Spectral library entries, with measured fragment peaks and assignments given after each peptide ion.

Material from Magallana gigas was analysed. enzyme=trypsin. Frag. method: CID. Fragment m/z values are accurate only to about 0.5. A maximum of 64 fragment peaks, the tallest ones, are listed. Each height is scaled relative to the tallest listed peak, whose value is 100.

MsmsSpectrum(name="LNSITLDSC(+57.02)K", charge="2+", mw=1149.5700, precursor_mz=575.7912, masses=[215.1, 228.1, 229.1, 246.1, 274.1, 297.3, 315.2, 360.3, 383.3, 389.2, 390.2, 394.2, 410.3, 411.2, 436.4, 453.4, 465.8, 468.3, 474.3, 488.2, 502.0, 509.1, 510.1, 511.1, 519.0, 531.3, 535.3, 540.3, 543.3, 549.4, 554.4, 557.4, 558.3, 563.5, 566.5, 567.2, 567.9, 622.2, 648.3, 649.4, 660.2, 664.3, 665.3, 689.8, 723.3, 724.3, 757.2, 761.4, 762.4, 763.3, 836.4, 837.3, 864.4, 873.4, 876.3, 877.4, 878.4, 905.3, 923.4, 924.4, 935.4, 936.4, 1003.4, 1004.4], heights=[2.74, 6.59, 2.46, 12.02, 5.69, 2.46, 2.31, 2.98, 4.07, 10.92, 2.17, 4.40, 4.08, 2.94, 2.84, 5.23, 2.21, 4.86, 2.36, 4.34, 6.90, 8.83, 2.49, 3.51, 3.59, 2.99, 3.02, 5.76, 2.69, 3.09, 3.63, 9.84, 16.19, 3.46, 100.00, 35.94, 7.79, 6.16, 14.44, 4.71, 2.78, 6.59, 2.37, 7.18, 27.22, 6.21, 4.25, 10.03, 3.83, 4.28, 5.62, 2.27, 2.89, 2.53, 30.62, 12.51, 3.69, 3.67, 17.60, 5.40, 7.76, 3.72, 4.98, 2.45], ion=["", "b2", "", "", "", "", "b3", "", "", "", "", "y3", "b4-H2O", "", "", "", "", "", "", "", "", "y4", "y4+i", "b5-H2O", "", "", "", "", "", "", "", "", "", "", "parent-H2O(2+)", "", "", "y5", "", "", "", "", "", "", "y6", "y6+i", "", "", "", "", "y7", "y7+i", "", "", "", "", "", "y8-H2O", "y8", "y8+i", "", "", "", "b9"])
Match confidence: 99%

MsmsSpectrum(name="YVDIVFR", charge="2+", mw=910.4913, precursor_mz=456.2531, masses=[136.1, 235.2, 236.1, 263.2, 304.3, 322.3, 332.2, 333.3, 340.7, 344.3, 349.2, 378.2, 384.3, 385.9, 395.2, 396.2, 397.9, 405.4, 417.7, 421.3, 424.4, 428.3, 431.2, 432.2, 433.4, 435.3, 437.4, 438.3, 444.4, 446.6, 447.4, 449.6, 463.3, 480.2, 481.2, 486.6, 487.3, 491.3, 494.3, 534.3, 550.2, 558.2, 562.6, 563.4, 569.8, 577.4, 578.3, 579.3, 580.3, 582.5, 583.4, 590.3, 611.3, 626.0, 627.0, 645.3, 649.4, 650.3, 652.3, 680.3, 681.4, 687.4, 697.3, 748.4], heights=[3.56, 37.55, 2.76, 23.12, 2.13, 4.17, 6.21, 7.47, 7.03, 6.02, 2.63, 8.01, 2.33, 2.57, 4.63, 2.51, 2.38, 3.93, 18.31, 11.78, 2.38, 3.61, 20.47, 6.47, 11.76, 2.09, 9.20, 6.32, 3.22, 11.20, 21.95, 3.83, 2.50, 25.66, 6.42, 3.29, 2.54, 5.96, 5.77, 8.44, 2.47, 5.36, 3.74, 2.90, 3.00, 3.78, 6.01, 8.91, 3.19, 3.45, 2.08, 2.91, 5.76, 7.93, 3.47, 3.30, 100.00, 16.78, 2.54, 6.81, 2.10, 3.81, 2.38, 2.10], ion=["", "a2", "", "b2", "", "y2", "", "", "", "", "", "b3", "", "", "", "", "", "", "", "y3", "", "", "", "", "", "", "", "", "", "", "parent-H2O(2+)", "", "", "", "", "", "", "b4", "", "y4", "", "", "", "", "", "", "", "", "", "", "", "b5", "", "", "", "", "y5", "y5+i", "", "", "", "", "", "y6"])
Match confidence: 99%

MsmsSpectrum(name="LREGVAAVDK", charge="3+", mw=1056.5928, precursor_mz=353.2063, masses=[118.1, 143.1, 147.2, 157.1, 185.1, 200.2, 215.2, 216.8, 228.2, 252.3, 260.3, 262.2, 264.3, 269.3, 270.2, 278.4, 288.5, 292.7, 299.9, 304.7, 313.8, 326.4, 330.2, 331.2, 334.5, 335.4, 336.4, 339.2, 340.4, 341.5, 344.0, 344.8, 346.6, 347.4, 361.3, 362.3, 398.7, 399.3, 432.3, 433.3, 435.1, 436.0, 445.2, 446.4, 456.1, 461.3, 462.4, 464.4, 476.3, 477.3, 478.3, 490.3, 491.3, 503.3, 504.3, 513.3, 521.1, 535.2, 555.3, 556.3, 584.3, 591.3, 592.3, 626.4], heights=[3.54, 7.75, 3.79, 6.19, 8.63, 7.95, 4.51, 19.79, 9.94, 73.19, 12.16, 8.92, 62.89, 11.24, 4.48, 27.03, 3.95, 3.59, 30.22, 11.51, 31.57, 3.24, 3.41, 3.69, 6.90, 23.19, 3.41, 4.86, 13.68, 13.20, 100.00, 19.13, 36.35, 36.87, 35.35, 7.04, 4.32, 4.19, 45.56, 7.36, 3.24, 6.54, 11.77, 4.66, 8.12, 3.11, 4.75, 4.66, 15.03, 15.52, 4.13, 8.20, 4.43, 49.68, 10.37, 4.75, 35.21, 3.81, 45.09, 8.71, 5.29, 6.36, 13.12, 8.67], ion=["", "", "y1", "", "", "", "", "y4(2+)", "", "y5(2+)", "", "y2", "", "b5-H2O(2+)", "", "b5(2+)", "", "", "", "", "b6(2+)", "", "", "", "", "", "", "", "b7-H2O(2+)", "", "", "", "", "parent-H2O(3+)", "y3", "y3+i", "", "b3", "y4", "y4+i", "", "", "", "", "", "", "", "", "", "", "", "", "", "y5", "y5+i", "", "", "", "b5", "b5+i", "", "", "", "b6"])
Match confidence: 99%